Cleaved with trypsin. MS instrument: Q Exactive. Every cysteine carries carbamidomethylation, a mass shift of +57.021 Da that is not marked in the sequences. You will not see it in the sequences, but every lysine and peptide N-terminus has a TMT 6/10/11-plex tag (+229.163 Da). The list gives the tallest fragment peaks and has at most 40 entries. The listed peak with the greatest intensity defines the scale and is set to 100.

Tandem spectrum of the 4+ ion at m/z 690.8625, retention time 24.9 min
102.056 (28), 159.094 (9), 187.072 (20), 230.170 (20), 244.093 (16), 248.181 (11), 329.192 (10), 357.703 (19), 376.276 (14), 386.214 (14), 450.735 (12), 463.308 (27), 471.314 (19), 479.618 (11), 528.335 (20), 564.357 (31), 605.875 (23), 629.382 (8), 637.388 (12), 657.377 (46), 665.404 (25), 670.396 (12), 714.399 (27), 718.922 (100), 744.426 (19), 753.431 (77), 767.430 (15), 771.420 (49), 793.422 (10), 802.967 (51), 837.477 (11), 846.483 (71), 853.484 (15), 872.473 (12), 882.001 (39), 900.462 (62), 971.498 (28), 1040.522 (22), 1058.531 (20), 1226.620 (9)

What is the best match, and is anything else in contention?
* LGAGEGGEASVS[Phospho]PEKTSTTSK, 99%

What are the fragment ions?
  718.922 y9 2+
  753.431 y10-H3PO4 2+
  846.483 y12-H3PO4 2+
  900.462 b8
  802.967 y11-H3PO4 2+
  771.420 b7
  657.377 b5
  882.001 y13-H3PO4 2+
  564.357 y3
  102.056 immonium E
  971.498 b9
  463.308 y2
  714.399 b6
  665.404 y4
  605.875 y7 2+
  1040.522 b10-H2O
  230.170 tag ion
  187.072 int(GE)
  1058.531 b10
  528.335 b4
  471.314 b3
  244.093 int(GEG)
  853.484 y6
  376.276 y1
  670.396 y8 2+
  872.473 a8
  479.618 y9 3+
  793.422 y10-H2O 2+
  1226.620 b12-H3PO4
  629.382 a5

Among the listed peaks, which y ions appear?
y1, y2, y3, y4, y6, y7, y8 and y9.

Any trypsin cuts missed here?
Cleavage did not occur after K15; the total is 1.

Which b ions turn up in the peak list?
b3, b4, b5, b6, b7, b8, b9 and b10.